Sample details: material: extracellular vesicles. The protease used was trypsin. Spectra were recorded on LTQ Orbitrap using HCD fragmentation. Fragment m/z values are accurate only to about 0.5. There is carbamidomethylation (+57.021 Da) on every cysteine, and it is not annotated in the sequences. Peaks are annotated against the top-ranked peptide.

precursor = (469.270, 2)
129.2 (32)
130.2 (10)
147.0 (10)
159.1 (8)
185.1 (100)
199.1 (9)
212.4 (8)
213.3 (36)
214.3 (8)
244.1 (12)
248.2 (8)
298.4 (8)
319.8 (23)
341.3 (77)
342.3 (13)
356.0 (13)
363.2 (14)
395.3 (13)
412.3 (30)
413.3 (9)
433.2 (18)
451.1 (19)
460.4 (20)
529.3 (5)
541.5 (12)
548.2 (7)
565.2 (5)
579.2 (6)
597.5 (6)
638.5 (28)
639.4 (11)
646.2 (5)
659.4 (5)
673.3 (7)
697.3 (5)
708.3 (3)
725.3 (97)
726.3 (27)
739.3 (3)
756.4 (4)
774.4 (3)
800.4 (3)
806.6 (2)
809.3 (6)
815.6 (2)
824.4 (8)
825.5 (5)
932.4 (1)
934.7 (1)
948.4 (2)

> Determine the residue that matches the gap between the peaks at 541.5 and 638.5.
A residue mass of 97.1, that of proline (P), matches the observed gap of 97.0.

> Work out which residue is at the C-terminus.
Lysine, K.

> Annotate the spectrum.
- a2, 185.1
- y7, 725.3
- y3, 341.3
- b2, 213.3
- y1-H2O, 129.2
- y4, 412.3
- y6, 638.5
- y7 isotope, 726.3
- y6++, 319.8
- precursor-H2O++, 460.4
- y7++, 363.2
- y4-NH3, 395.3
- y5, 541.5
- y2, 244.1
- y6 isotope, 639.4
- y1, 147.0
- y4 isotope, 413.3
- y8, 824.4
- b6-H2O, 579.2
- y8 isotope, 825.5
- b8-NH3, 774.4
- y8-H2O, 806.6

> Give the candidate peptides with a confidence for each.
LVSPEAPPK, probability 0.99

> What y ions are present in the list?
y1, y2, y3, y4, y5, y6, y7 and y8.

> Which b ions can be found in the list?
b2.

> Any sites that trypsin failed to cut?
None were missed.

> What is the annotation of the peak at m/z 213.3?
Ion: b2. m/z: 213.3. Corresponds to the first 2 residues (LV), charge 1+.